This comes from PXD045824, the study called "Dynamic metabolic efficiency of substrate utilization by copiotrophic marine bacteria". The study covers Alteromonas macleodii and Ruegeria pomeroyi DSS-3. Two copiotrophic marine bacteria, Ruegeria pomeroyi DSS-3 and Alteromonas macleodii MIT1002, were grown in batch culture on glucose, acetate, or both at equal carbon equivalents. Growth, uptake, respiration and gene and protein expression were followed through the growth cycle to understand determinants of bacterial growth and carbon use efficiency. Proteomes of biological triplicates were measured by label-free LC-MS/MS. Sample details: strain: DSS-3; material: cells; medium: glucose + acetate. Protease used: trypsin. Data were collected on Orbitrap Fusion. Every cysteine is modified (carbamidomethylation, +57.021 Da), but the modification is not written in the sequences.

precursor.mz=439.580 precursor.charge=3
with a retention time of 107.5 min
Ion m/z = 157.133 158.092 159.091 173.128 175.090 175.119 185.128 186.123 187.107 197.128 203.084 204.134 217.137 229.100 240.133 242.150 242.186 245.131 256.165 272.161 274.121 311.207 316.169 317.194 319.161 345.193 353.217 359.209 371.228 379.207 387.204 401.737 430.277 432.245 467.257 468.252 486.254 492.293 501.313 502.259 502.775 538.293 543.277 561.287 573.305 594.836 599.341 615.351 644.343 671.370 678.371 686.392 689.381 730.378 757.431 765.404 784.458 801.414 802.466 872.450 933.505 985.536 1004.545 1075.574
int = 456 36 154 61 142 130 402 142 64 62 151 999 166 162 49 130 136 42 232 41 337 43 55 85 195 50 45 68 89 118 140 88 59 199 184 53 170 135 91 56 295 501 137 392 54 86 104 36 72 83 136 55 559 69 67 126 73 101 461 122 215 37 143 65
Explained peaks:
  157.133 internal AI-28
  175.090 internal AM-28
  185.128 internal AI
  186.123 y2-18
  187.107 y2-17
  203.084 internal AM
  204.134 y2
  217.137 internal ML-28
  242.150 b3
  242.186 internal LK
  245.131 internal ML
  256.165 internal AIA
  274.121 internal AAM
  316.169 internal AML
  319.161 y3
  345.193 y6^2
  353.217 internal LKE-18
  371.228 internal LKE
  401.737 y7^2
  432.245 y4
  467.257 y8^2
  486.254 internal KELD
  502.775 y9^2
  538.293 y10^2
  543.277 y5-18
  561.287 y5
  594.836 y11^2
  671.370 y6-18
  689.381 y6
  784.458 y7-18
  802.466 y7
  933.505 y8
  1004.545 y9
  1075.574 y10
Top hit: GAIAAMLKELDGK
Posterior probability: 99%
Mods: none
Monoisotopic mass: 1315.7170 Da
Backbone bonds with an ion: 10 of 12
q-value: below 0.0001
Species: Ruegeria pomeroyi
Neutral mass: 1315.718 Da
Stretches of unproven order: G1-A2, G12-K13
Apparently also in the isolation window: LSWLFGR, 2+, precursor 439.75. Ions: y1 175.119, y3 379.207, b3 387.204, y4 492.293, y5 678.371, y6 765.404